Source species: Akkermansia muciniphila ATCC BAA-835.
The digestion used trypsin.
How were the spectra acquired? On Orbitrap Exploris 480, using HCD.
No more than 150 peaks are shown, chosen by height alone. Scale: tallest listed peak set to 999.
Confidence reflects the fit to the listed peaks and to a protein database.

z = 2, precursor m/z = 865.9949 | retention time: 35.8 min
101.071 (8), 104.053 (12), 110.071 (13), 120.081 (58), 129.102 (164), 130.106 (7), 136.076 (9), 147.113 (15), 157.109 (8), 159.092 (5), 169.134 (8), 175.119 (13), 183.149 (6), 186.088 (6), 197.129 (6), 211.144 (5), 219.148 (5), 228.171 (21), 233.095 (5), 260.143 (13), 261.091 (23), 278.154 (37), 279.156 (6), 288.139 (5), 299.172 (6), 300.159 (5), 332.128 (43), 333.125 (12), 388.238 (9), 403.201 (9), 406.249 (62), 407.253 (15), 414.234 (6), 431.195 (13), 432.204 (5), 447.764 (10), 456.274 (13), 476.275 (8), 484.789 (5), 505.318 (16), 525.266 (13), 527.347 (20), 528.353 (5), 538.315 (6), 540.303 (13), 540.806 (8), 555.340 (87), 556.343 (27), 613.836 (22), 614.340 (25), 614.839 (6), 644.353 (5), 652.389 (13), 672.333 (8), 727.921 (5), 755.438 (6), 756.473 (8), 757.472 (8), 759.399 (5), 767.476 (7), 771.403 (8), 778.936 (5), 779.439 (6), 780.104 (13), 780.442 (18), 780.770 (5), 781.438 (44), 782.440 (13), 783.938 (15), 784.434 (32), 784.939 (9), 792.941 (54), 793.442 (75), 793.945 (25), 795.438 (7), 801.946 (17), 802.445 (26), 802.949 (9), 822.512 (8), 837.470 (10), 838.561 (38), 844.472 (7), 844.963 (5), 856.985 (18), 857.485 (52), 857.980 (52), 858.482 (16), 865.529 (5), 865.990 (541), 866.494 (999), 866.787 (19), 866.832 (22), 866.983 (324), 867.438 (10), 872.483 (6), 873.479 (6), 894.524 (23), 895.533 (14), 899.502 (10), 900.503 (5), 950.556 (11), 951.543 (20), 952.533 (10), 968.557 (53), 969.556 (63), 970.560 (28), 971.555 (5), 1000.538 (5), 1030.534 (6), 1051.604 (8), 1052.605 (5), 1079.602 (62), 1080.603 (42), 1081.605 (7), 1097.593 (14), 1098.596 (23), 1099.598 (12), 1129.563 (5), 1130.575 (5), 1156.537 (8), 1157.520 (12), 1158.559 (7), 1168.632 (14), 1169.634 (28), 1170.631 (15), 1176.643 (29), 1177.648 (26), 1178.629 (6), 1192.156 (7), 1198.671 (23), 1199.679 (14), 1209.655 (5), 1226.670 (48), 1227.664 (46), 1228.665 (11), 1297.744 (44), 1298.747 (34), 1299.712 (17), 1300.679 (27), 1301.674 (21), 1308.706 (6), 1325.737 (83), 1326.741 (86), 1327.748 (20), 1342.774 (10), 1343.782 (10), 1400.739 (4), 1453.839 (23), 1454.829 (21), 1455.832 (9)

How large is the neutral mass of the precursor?
1729.975 Da, obtained as 2 × (m/z − 1.00728).

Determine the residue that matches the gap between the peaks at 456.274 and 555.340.
The gap amounts to 99.066; the matching residue is valine (V) at residue mass 99.068.

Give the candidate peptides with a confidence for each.
RIWVPELGQFVKMK
Match confidence: 0.99
Other possibilities: none found

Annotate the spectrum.
147.113 (y1), 278.154 (y2), 406.249 (y3), 505.318 (y4), 780.442 (y6), 837.470 (y7), 950.556 (y8), 1176.643 (y10), 456.274 (b3), 555.340 (b4), 652.389 (b5), 781.438 (b6), 894.524 (b7), 447.764 (b7^2), 951.543 (b8), 476.275 (b8^2), 1079.602 (b9), 540.303 (b9^2), 1226.670 (b10), 613.836 (b10^2), 1325.737 (b11), 1453.839 (b12), 792.941 (b13^2), 129.102 (y1-H2O), 260.143 (y2-H2O), 388.238 (y3-H2O), 778.936 (y13-H2O^2), 538.315 (b4-NH3), 1209.655 (b10-NH3), 1308.706 (b11-NH3), 783.938 (b13-H2O^2), 784.434 (b13-NH3^2), 527.347 (a4), 1051.604 (a9), 1198.671 (a10), 1297.744 (a11), 856.985 (precursor-H2O^2), 857.485 (precursor-NH3^2), 865.990 (precursor^2), 169.134 (VP-CO internal), 186.088 (GQ internal), 197.129 (VP internal), 228.171 (VK internal), 299.172 (LGQ internal), 525.266 (PELGQ internal), 672.333 (PELGQF internal), 101.071 (imm Q), 104.053 (imm M), 120.081 (imm F), 159.092 (imm W), 130.106 (y1-H2O isotope), 279.156 (y2 isotope), 407.253 (y3 isotope), 528.353 (a4 isotope), 540.806 (b9^2 isotope), 556.343 (b4 isotope), 614.340 (b10^2 isotope), 614.839 (b10^2 2nd isotope), 779.439 (y13-H2O^2 isotope), 782.440 (b6 isotope), 784.939 (b13-NH3^2 isotope), 793.442 (b13^2 isotope), 793.945 (b13^2 2nd isotope), 857.980 (precursor-NH3^2 isotope), 858.482 (precursor-NH3^2 2nd isotope), 866.494 (precursor^2 isotope), 895.533 (b7 isotope), 1052.605 (a9 isotope), 1080.603 (b9 isotope), 1081.605 (b9 2nd isotope), 1177.648 (y10 isotope), 1199.679 (a10 isotope), 1227.664 (b10 isotope), 1228.665 (b10 2nd isotope), 1298.747 (a11 isotope), 1326.741 (b11 isotope), 1327.748 (b11 2nd isotope)
Likely also present: MEAVMAEPDAVNALIR, charge 2, m/z 865.44; its peaks: 175.119 (y1), 261.091 (b2), 332.128 (b3), 431.195 (b4), 756.473 (y7), 968.557 (y9), 1097.593 (y10), 1168.632 (y11)